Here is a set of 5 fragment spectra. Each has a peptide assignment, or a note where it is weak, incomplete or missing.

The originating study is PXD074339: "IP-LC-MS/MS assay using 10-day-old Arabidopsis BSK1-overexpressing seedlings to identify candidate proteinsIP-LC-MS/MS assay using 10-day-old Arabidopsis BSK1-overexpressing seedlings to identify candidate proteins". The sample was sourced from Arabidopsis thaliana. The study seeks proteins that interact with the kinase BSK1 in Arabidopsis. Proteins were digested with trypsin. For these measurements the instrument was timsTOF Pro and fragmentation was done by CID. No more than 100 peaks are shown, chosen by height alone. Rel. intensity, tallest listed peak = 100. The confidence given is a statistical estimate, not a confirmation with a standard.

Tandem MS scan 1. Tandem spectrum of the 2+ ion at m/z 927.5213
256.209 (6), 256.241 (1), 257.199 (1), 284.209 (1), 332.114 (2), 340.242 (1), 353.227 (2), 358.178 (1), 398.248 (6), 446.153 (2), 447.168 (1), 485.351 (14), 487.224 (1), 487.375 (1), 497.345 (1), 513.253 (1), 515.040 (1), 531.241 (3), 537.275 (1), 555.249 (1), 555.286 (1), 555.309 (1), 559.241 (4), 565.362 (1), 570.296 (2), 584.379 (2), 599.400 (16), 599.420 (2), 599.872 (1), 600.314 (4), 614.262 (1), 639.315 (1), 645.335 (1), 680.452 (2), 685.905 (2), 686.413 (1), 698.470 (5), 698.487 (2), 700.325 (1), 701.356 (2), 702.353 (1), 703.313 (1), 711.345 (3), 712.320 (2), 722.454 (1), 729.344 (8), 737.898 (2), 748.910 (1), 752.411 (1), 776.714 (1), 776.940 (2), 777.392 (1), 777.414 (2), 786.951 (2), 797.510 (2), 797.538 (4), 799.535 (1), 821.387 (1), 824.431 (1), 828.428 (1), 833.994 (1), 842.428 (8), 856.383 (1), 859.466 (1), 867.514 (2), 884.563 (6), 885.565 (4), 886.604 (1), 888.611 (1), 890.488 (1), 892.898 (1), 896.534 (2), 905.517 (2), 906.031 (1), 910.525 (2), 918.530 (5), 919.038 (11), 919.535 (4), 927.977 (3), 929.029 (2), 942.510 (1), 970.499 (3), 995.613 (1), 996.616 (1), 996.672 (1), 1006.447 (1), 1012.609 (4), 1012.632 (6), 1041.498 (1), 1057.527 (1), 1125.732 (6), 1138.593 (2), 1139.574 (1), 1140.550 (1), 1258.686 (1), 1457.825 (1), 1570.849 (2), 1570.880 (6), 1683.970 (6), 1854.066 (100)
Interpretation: (cam)-IINSDEIQSVVNPIKK
Reliability: tentative, 40%
Peak identities:
256.209	a2
257.199	y2-H2O
332.114	int SDE
398.248	b3
446.153	int NSDE
485.351	y4
599.400	y5
600.314	b5
698.470	y6
701.356	a6
711.345	b6-H2O
712.320	b6-NH3
729.344	b6
776.940	y14-H2O++
777.414	y14-NH3++
797.538	y7
824.431	b7-H2O
842.428	b7
867.514	y8-NH3
884.563	y8
885.565	y8 13C
918.530	precursor-H2O++
919.038	precursor-H2O++ 13C
919.535	precursor-H2O++ 13C2
970.499	b8
995.613	y9-NH3
996.616	y9-NH3 13C
1012.609	y9
1057.527	b9
1138.593	b10-H2O
1139.574	b10-NH3
1570.849	y14
1683.970	y15

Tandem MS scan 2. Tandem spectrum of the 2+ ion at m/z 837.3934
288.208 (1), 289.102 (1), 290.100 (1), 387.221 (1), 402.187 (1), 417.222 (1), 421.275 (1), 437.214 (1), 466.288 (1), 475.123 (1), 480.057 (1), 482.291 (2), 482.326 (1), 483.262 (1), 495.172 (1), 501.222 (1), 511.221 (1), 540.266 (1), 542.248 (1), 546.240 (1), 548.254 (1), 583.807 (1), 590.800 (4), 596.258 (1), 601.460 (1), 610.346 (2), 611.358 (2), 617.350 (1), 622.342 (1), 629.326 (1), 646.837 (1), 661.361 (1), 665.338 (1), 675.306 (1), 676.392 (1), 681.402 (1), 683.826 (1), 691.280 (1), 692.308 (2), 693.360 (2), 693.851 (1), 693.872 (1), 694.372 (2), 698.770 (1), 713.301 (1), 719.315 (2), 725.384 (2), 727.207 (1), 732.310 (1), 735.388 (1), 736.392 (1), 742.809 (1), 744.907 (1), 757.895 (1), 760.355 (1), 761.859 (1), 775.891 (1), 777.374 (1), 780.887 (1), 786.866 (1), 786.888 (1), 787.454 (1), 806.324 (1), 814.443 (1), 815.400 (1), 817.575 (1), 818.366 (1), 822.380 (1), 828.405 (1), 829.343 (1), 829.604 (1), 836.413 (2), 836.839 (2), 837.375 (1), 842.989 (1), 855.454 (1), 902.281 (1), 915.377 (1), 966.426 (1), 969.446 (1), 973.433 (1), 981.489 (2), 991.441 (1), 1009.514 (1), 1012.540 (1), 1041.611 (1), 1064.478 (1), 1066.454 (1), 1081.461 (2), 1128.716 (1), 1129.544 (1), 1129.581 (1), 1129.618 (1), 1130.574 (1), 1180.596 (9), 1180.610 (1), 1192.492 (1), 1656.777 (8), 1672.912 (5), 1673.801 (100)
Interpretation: C(cam)QKEFQQDQH(cam)LR
Reliability: tentative, 40%
Peak identities:
288.208	y2
289.102	b2
402.187	b6-H2O++
482.291	y3
546.240	b4
610.346	y4
675.306	b5-H2O
693.360	y10++
725.384	y5
828.405	precursor-H2O++
981.489	y7
1064.478	b8
1673.801	precursor

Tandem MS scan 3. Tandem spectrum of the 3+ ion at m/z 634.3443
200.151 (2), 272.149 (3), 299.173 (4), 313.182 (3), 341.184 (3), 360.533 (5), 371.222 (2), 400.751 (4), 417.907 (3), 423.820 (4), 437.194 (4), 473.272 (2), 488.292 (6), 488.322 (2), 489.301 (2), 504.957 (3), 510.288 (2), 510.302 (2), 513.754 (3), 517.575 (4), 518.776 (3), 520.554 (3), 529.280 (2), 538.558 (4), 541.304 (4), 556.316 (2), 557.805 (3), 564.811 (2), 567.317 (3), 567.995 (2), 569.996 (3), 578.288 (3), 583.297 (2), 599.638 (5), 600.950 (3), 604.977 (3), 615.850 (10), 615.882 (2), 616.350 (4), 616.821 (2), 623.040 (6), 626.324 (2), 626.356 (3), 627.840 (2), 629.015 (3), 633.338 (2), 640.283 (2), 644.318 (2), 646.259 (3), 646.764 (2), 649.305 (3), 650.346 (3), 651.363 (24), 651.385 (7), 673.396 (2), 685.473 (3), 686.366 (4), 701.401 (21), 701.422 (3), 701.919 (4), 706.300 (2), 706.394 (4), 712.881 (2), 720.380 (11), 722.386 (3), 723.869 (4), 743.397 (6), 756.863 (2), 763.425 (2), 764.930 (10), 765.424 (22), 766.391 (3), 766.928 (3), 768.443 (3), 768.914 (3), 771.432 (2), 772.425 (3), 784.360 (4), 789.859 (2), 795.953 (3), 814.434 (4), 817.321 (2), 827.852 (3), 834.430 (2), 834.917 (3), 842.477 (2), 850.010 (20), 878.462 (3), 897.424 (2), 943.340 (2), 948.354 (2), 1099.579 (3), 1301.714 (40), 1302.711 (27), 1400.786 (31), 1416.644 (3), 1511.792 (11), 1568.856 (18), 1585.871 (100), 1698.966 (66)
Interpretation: AMIGQVAGGGRTEK(cam)PMLK
Reliability: doubtful, 25%
Other contenders: AMIGQVAGGGRTE(cam)KPMLK (doubtful, 10%)
Peak identities (best match):
299.173	int IGQ
488.292	y4
583.297	b6-NH3
615.850	y11++
616.350	y11++ 13C
651.363	y12++
764.930	y14++
1099.579	b12
1301.714	y12
1302.711	y12 13C
1400.786	y13
1511.792	y14-NH3
1568.856	y15-NH3
1585.871	y15
1698.966	y16

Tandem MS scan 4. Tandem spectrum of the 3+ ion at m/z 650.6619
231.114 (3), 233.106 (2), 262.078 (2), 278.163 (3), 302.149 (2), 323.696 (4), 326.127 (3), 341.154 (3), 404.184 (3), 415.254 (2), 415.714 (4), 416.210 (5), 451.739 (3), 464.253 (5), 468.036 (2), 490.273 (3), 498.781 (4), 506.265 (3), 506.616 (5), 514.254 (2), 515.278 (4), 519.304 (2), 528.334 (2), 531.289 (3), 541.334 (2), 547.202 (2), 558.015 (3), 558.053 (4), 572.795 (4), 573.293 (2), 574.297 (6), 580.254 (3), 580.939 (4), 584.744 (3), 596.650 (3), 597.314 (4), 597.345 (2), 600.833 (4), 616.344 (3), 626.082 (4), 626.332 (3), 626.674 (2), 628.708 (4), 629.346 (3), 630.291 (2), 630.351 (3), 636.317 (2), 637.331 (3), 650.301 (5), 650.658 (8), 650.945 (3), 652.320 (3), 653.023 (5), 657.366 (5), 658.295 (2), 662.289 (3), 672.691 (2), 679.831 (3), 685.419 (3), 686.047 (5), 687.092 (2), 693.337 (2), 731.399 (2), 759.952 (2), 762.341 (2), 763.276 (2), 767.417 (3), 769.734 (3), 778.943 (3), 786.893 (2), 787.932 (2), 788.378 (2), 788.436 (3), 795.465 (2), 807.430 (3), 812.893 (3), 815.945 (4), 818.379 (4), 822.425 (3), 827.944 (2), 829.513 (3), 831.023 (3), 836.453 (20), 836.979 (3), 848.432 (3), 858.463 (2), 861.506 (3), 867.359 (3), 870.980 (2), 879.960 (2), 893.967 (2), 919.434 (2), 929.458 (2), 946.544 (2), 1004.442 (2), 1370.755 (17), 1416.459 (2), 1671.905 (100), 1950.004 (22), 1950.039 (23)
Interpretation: YDPGFLIDKAH(cam)TATTSR
Reliability: leaning, 65%
Peak identities:
415.714	y7++
464.253	y4
515.278	y9++
572.795	y10++
573.293	y10++ 13C
580.254	b5
629.346	y11++
693.337	b6
787.932	y14++
788.436	y14++ 13C
827.944	y15-NH3++
836.453	y15++
893.967	y16++
1370.755	y12
1671.905	y15
1950.004	precursor

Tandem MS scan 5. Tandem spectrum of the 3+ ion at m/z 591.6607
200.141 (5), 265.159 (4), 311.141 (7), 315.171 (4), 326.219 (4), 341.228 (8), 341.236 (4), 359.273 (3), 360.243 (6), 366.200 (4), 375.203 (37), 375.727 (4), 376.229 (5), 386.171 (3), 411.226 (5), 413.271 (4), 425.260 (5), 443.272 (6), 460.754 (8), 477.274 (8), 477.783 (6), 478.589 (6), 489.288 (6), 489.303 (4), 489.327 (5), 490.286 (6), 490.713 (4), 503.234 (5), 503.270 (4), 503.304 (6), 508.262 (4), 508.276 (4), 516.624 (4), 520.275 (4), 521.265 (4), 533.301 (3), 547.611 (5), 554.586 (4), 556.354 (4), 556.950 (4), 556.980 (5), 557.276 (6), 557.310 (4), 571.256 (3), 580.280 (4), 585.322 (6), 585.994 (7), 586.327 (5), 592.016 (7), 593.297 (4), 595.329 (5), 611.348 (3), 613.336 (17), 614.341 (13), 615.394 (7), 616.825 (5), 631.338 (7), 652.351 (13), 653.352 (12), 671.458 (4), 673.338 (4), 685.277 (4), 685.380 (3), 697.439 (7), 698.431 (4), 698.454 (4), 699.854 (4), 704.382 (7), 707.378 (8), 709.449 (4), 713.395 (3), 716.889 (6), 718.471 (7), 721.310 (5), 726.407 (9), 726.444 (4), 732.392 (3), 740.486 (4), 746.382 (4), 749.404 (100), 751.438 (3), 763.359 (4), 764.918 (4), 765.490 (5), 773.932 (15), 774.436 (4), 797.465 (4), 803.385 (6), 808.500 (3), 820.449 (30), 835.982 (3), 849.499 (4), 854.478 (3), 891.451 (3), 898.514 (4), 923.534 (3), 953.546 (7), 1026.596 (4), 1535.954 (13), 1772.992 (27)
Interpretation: NLIKEVAGQAPYEK(cam)R
Reliability: doubtful, 35%
Peak identities:
200.141	a2
341.228	b3
360.243	y2
366.200	y5-H2O++
375.203	y5++
375.727	b7-H2O++
376.229	b7-NH3++
477.274	b9++
489.288	y3
503.270	y8++
585.994	precursor-NH3+++
586.327	precursor-NH3+++ 13C
652.351	y4
697.439	b6
707.378	b13++
716.889	y12++
749.404	y5
751.438	b7-NH3
764.918	y13-NH3++
820.449	y6
953.546	b9